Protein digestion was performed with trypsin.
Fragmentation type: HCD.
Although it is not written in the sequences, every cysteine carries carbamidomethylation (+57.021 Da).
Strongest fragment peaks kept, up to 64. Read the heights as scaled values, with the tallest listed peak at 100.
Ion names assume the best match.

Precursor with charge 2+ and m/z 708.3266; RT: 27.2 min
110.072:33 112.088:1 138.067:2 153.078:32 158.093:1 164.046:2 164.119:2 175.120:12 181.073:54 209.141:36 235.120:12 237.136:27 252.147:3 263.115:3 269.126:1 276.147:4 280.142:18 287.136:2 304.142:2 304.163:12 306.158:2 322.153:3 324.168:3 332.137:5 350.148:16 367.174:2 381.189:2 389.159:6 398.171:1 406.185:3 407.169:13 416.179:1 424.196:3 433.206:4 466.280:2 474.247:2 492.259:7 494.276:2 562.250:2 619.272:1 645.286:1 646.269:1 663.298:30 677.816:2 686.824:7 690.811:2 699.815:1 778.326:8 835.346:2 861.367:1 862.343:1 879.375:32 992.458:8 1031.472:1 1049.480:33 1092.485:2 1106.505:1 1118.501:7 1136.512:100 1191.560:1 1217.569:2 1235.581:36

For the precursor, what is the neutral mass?
Evaluating 2 × (m/z − 1.00728) gives 1414.639 Da.

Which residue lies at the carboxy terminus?
Residue: arginine (R).

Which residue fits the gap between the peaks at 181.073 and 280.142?
The step is 99.069; valine (V) has residue mass 99.068 and matches it.

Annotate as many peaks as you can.
175.12: y1 +R, 304.16: y2 +E, 433.21: y3 +E, 562.25: y4 +E, 663.30: y5 +T, 778.33: y6 +D, 879.38: y7 +T, 992.46: y8 +I, 1049.48: y9 +G, 1136.51: y10 +S, 1235.58: y11 +V, 181.07: b1 +[Carbamyl]-H, 280.14: b2 +V, 367.17: b3 +S, 424.20: b4 +G, 158.09: y1-NH3, 287.14: y2-NH3, 416.18: y3-NH3, 645.29: y5-H2O, 646.27: y5-NH3, 861.37: y7-H2O, 862.34: y7-NH3, 1031.47: y9-H2O, 1118.50: y10-H2O, 1217.57: y11-H2O, 406.19: b4-H2O, 153.08: a1, 252.15: a2, 699.82: precursor-NH3++, 110.07: imm(H), 112.09: imm(R-NH3)

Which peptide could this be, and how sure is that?
1. [Carbamyl]-HVSGITDTEEER [0.99]

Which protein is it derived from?
Myomesin-1 (MYOM1, P52179), residues 147 to 158.

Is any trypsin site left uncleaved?
Count: 0.